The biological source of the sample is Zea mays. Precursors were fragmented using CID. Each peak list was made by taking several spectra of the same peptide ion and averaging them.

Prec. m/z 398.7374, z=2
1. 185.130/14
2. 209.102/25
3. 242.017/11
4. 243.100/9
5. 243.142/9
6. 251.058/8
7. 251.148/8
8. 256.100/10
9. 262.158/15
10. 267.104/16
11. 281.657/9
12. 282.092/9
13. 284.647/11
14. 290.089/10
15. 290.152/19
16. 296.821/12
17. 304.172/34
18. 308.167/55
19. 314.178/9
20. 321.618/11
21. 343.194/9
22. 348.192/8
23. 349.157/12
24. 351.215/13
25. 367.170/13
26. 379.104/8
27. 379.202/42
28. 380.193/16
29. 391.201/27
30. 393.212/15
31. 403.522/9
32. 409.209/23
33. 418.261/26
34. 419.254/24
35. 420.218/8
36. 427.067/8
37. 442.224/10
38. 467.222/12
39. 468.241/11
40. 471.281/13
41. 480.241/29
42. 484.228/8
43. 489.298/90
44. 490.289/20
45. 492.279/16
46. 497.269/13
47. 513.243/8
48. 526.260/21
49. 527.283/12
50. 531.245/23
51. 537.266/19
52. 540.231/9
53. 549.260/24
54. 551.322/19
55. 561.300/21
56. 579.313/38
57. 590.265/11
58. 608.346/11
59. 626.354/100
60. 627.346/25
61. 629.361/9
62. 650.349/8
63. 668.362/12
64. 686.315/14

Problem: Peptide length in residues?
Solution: 8 amino acid residues.

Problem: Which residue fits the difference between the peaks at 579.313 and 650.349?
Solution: The residue matching the gap of 71.036 is alanine (A), residue mass 71.037.

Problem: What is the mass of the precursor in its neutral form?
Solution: Multiplying (m/z − 1.00728) by 2 gives a neutral mass of 795.460 Da.

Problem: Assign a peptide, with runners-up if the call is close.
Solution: GIHALSAK
Estimated probability: 0.99
Other candidates: nothing close

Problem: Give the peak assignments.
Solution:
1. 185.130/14 [none]
2. 209.102/25 [none]
3. 242.017/11 [none]
4. 243.100/9 [none]
5. 243.142/9 [none]
6. 251.058/8 [none]
7. 251.148/8 [none]
8. 256.100/10 [none]
9. 262.158/15 [none]
10. 267.104/16 [none]
11. 281.657/9 [none]
12. 282.092/9 [none]
13. 284.647/11 [none]
14. 290.089/10 [none]
15. 290.152/19 [b3-18]
16. 296.821/12 [none]
17. 304.172/34 [none]
18. 308.167/55 [b3]
19. 314.178/9 [none]
20. 321.618/11 [none]
21. 343.194/9 [int(ALSA)]
22. 348.192/8 [none]
23. 349.157/12 [none]
24. 351.215/13 [none]
25. 367.170/13 [none]
26. 379.104/8 [none]
27. 379.202/42 [b4]
28. 380.193/16 [none]
29. 391.201/27 [none]
30. 393.212/15 [none]
31. 403.522/9 [none]
32. 409.209/23 [int(HALS)]
33. 418.261/26 [y4]
34. 419.254/24 [none]
35. 420.218/8 [none]
36. 427.067/8 [none]
37. 442.224/10 [none]
38. 467.222/12 [none]
39. 468.241/11 [none]
40. 471.281/13 [y5-18]
41. 480.241/29 [none]
42. 484.228/8 [none]
43. 489.298/90 [y5]
44. 490.289/20 [none]
45. 492.279/16 [b5]
46. 497.269/13 [none]
47. 513.243/8 [none]
48. 526.260/21 [none]
49. 527.283/12 [none]
50. 531.245/23 [none]
51. 537.266/19 [none]
52. 540.231/9 [none]
53. 549.260/24 [none]
54. 551.322/19 [a6]
55. 561.300/21 [b6-18]
56. 579.313/38 [b6]
57. 590.265/11 [none]
58. 608.346/11 [y6-18]
59. 626.354/100 [y6]
60. 627.346/25 [none]
61. 629.361/9 [none]
62. 650.349/8 [b7]
63. 668.362/12 [none]
64. 686.315/14 [none]

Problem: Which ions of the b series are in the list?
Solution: b3, b4, b5, b6 and b7.